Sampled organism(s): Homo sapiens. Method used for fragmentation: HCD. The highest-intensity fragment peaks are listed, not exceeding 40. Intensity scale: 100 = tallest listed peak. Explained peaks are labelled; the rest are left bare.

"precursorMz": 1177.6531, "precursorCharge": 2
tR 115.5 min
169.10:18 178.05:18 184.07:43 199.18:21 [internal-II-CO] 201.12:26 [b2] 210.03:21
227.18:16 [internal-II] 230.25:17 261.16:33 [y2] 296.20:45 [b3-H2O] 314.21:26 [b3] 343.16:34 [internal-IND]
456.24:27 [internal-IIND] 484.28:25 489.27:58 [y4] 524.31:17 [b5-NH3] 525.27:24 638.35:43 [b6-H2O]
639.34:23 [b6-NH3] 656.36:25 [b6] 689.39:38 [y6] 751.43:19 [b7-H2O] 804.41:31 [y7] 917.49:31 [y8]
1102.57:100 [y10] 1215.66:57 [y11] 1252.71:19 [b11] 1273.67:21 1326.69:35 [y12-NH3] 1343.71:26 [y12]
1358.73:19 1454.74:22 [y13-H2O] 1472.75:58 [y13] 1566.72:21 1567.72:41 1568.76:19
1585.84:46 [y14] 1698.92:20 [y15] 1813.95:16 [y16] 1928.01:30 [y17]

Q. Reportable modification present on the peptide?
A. No, none to report.

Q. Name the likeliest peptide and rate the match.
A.
1) LSIINDLLEQLGQLDTVDLNK | strong, 90%

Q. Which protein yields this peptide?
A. Laminin subunit gamma-1 (LAMC1, P11047), residues 1514 to 1534.

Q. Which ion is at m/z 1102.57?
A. Ion y10 is the peak at m/z 1102.57: the last 10 residues (GQLDTVDLNK), charge 1+.

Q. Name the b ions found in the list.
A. b2, b3, b6 and b11.

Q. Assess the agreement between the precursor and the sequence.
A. Computed m/z 1177.6443, giving +7.5 ppm error.